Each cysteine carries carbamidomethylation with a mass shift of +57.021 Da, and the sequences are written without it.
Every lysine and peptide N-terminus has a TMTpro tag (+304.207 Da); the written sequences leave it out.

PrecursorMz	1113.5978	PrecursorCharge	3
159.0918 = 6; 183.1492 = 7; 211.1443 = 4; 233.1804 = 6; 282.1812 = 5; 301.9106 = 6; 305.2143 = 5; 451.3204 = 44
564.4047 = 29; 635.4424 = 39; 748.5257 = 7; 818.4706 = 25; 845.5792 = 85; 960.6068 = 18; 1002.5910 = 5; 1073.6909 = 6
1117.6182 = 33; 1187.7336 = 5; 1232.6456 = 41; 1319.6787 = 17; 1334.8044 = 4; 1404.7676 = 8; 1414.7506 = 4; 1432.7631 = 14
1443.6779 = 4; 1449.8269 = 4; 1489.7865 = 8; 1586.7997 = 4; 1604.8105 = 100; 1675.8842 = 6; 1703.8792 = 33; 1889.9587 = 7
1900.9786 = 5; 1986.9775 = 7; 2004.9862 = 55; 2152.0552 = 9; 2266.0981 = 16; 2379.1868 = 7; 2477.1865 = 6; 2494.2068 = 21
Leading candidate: RIEDALDDSIGDVWDFNLDPIALK (prob. 99%)
PTMs: only the fixed ones; Elemental formula: C138[13C]14H238N32[15N]4O47; Theoretical neutral mass: 3337.7691 Da; Mass error: +0.7 ppm; Share of listed intensity explained: 97%; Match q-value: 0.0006; Neutral mass: 3337.772 Da; Order taken from the database: R1-D4, A5-L6
Fragment matches:
159.0918 = 6 <Imm-W>; 183.1492 = 7 <PI-CO internal>; 211.1443 = 4 <PI internal>; 233.1804 = 6 <?>; 282.1812 = 5 <PIA internal>; 301.9106 = 6 <?>; 305.2143 = 5 <tag ion>; 451.3204 = 44 <y1>
564.4047 = 29 <y2>; 635.4424 = 39 <y3>; 748.5257 = 7 <y4>; 818.4706 = 25 <b4>; 845.5792 = 85 <y5>; 960.6068 = 18 <y6>; 1002.5910 = 5 <b6>; 1073.6909 = 6 <y7>
1117.6182 = 33 <b7>; 1187.7336 = 5 <y8>; 1232.6456 = 41 <b8>; 1319.6787 = 17 <b9>; 1334.8044 = 4 <y9>; 1404.7676 = 8 <a10>; 1414.7506 = 4 <b10-H2O>; 1432.7631 = 14 <b10>
1443.6779 = 4 <?>; 1449.8269 = 4 <y10>; 1489.7865 = 8 <b11>; 1586.7997 = 4 <b12-H2O>; 1604.8105 = 100 <b12>; 1675.8842 = 6 <a13>; 1703.8792 = 33 <b13>; 1889.9587 = 7 <b14>
1900.9786 = 5 <?>; 1986.9775 = 7 <b15-H2O>; 2004.9862 = 55 <b15>; 2152.0552 = 9 <b16>; 2266.0981 = 16 <b17>; 2379.1868 = 7 <b18>; 2477.1865 = 6 <b19-NH3>; 2494.2068 = 21 <b19>

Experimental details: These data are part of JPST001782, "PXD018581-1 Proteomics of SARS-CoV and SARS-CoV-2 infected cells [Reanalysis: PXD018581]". Sample details: organism: Homo sapiens; strain: H1299; material: cells. Digestion: trypsin. What were the spectra measured on? Q Exactive HF-X.